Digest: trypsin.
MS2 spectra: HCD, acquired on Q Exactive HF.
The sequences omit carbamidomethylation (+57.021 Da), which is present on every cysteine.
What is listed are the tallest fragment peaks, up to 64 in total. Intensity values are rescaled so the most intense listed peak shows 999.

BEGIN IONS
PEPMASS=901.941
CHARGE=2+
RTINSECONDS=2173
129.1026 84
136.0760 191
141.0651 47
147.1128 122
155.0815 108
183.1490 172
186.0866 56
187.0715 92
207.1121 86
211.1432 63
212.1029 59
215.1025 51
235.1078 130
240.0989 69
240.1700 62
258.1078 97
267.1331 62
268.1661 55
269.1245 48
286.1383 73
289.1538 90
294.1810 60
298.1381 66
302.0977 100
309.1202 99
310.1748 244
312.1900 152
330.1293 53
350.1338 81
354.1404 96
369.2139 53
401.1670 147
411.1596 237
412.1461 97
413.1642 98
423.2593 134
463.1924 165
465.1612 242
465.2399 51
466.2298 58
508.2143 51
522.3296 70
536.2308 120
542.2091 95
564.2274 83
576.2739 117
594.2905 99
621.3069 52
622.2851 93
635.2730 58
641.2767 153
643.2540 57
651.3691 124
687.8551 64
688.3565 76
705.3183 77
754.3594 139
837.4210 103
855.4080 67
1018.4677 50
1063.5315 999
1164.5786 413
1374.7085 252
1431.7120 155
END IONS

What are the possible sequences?
1. EGANGPITPEADEVLYK (prob. 0.99)

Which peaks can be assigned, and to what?
129.1026 (y_1-18) | 136.0760 (Imm-Y) | 147.1128 (y_1) | 155.0815 (int(GP)) | 183.1490 (int(PI-28)) | 186.0866 (int(AN)) | 187.0715 (b_2) | 211.1432 (int(PI)) | 240.0989 (b_3-18) | 258.1078 (b_3) | 268.1661 (int(GPI)) | 269.1245 (int(NGP)) | 294.1810 (int(PIT-18)) | 298.1381 (int(PEA)) | 310.1748 (y_2) | 312.1900 (int(PIT)) | 354.1404 (b_4-18) | 369.2139 (int(GPIT)) | 411.1596 (b_5-18) | 412.1461 (b_5-17) | 413.1642 (int(PEAD)) | 423.2593 (y_3) | 508.2143 (b_6-18) | 522.3296 (y_4) | 542.2091 (int(PEADE)) | 621.3069 (b_7-18) | 622.2851 (b_7-17) | 641.2767 (int(PEADEV)) | 651.3691 (y_5) | 687.8551 (y_12^2+) | 688.3565 (y_12^2+ 13C) | 837.4210 (b_9) | 1063.5315 (y_9) | 1164.5786 (y_10) | 1374.7085 (y_12) | 1431.7120 (y_13)

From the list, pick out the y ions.
y1, y2, y3, y4, y5, y9, y10, y12 and y13.

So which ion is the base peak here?
m/z 1063.5315 is identified as y_9, representing the last 9 residues (PEADEVLYK), charge 1+.

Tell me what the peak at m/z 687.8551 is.
What appears at m/z 687.8551 is y_12^2+, namely the last 12 residues (PITPEADEVLYK), charge 2+.

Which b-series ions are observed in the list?
b2, b3 and b9.